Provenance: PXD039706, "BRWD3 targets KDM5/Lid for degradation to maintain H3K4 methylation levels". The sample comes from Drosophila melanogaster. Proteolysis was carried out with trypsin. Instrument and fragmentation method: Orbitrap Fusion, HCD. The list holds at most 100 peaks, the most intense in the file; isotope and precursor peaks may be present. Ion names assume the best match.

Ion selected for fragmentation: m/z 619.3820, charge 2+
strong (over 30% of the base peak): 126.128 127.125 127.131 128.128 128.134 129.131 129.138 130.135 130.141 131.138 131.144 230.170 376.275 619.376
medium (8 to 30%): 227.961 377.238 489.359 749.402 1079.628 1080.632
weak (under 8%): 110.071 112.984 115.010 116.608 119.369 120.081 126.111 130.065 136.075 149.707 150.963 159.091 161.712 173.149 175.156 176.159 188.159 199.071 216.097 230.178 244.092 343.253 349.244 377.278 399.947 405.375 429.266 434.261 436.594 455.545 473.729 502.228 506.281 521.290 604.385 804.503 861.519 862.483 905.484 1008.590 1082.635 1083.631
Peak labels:
120.081  F immonium
126.128  reporter ion
127.125  reporter ion
127.131  reporter ion
128.128  reporter ion
128.134  reporter ion
129.131  reporter ion
129.138  reporter ion
130.135  reporter ion
130.141  reporter ion
131.138  reporter ion
131.144  reporter ion
230.170  tag ion
349.244  a1+
376.275  y1+
377.238  b1+
377.278  y1+ 13C
434.261  b2+
489.359  y2+
521.290  b3+
604.385  y3+
619.376  parent++
749.402  b5+
804.503  y5+
861.519  y6+
862.483  b6+
Best match: (+229.16)-FGSLDIK(+229.16) (99%)
Modified residues: a TMT 6/10/11-plex tag on the N-terminus and a TMT 6/10/11-plex tag on K7
Chemical formula: C52[13C]8H98N10[15N]2O15
Theoretical neutral mass: 1236.7484 Da
Error: +0.9 ppm
Cleavages seen: 6 of 6
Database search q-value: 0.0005
Protein match: U5 small nuclear ribonucleoprotein 200 kDa helicase (Brr2, Q9VUV9)
Taxon: Drosophila melanogaster
Observed mass: 1236.749 Da